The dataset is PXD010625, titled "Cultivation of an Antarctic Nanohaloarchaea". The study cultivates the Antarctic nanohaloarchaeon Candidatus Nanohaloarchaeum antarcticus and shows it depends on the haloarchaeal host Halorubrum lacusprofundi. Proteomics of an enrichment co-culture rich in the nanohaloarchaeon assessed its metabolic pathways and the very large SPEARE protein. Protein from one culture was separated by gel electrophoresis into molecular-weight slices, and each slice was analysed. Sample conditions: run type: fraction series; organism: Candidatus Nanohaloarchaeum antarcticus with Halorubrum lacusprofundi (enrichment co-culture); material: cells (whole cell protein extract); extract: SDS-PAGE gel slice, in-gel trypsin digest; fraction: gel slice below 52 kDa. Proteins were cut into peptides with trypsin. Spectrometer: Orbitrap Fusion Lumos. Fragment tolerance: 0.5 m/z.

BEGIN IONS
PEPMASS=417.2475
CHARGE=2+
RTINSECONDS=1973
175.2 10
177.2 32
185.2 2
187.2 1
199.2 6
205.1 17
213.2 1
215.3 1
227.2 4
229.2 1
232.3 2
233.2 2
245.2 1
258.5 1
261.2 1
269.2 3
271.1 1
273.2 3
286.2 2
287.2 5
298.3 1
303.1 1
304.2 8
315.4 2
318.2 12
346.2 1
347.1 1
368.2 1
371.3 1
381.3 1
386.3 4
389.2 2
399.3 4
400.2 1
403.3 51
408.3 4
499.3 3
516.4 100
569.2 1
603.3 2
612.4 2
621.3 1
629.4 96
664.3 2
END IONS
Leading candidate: GFLLVER
Est. probability: 0.99
Chemical formula: C39H64N10O10; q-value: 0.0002; Stretches of unproven order: G1-F2
Matched peaks:
175.2 → y1
177.2 → a2
205.1 → b2
287.2 → y2-NH3
304.2 → y2
315.4 → y5 2+
318.2 → b3
386.3 → y3-NH3
403.3 → y3
408.3 → precursor-H2O 2+
499.3 → y4-NH3
516.4 → y4
612.4 → y5-NH3
629.4 → y5